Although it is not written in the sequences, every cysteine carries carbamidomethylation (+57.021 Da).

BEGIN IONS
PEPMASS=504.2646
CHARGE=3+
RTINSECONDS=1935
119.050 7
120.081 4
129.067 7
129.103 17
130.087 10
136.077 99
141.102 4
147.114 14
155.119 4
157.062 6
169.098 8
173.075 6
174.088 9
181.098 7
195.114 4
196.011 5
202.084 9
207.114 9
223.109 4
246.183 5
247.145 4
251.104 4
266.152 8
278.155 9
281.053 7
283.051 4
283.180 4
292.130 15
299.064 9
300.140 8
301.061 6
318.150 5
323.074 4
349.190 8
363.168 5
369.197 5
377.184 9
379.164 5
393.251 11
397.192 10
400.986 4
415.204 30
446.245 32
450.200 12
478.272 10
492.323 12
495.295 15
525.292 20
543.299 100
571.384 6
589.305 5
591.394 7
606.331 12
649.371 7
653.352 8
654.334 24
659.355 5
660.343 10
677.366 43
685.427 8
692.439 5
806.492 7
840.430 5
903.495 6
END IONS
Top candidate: KVSYQAYQPPAMK [99%]
Modified residues: none
Calculated mass: 1509.7650 Da
Precursor error: +4.6 ppm
Matched intensity: 65%
Bonds covered: 9 of 12
Protein: Chorion-specific transcription factor GCMb (GCM2, O75603)
Residues: 388-400
Species: Homo sapiens
Neutral mass: 1509.772 Da
Fragment assignments:
y1 147.114
y2 278.155
y3 349.190
y4 446.245
y5 543.299
b4 478.272
b5 606.331
b6 677.366
b7 840.430
y1-H2O 129.103
y1-NH3 130.087
y6-NH3 654.334
b5-NH3 589.305
b6-H2O 659.355
b6-NH3 660.343
a6 649.371
int(PA-CO) 141.102
int(PA) 169.098
int(PP) 195.114
int(SY-CO) 223.109
int(SY) 251.104
int(PPA) 266.152
int(YQ) 292.130
int(PAM) 300.140
int(YQA) 363.168
int(SYQ) 379.164
int(PPAM) 397.192
int(SYQA) 450.200
immonium Y 136.077

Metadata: Sample source (organism): Homo sapiens. Method used for fragmentation: HCD.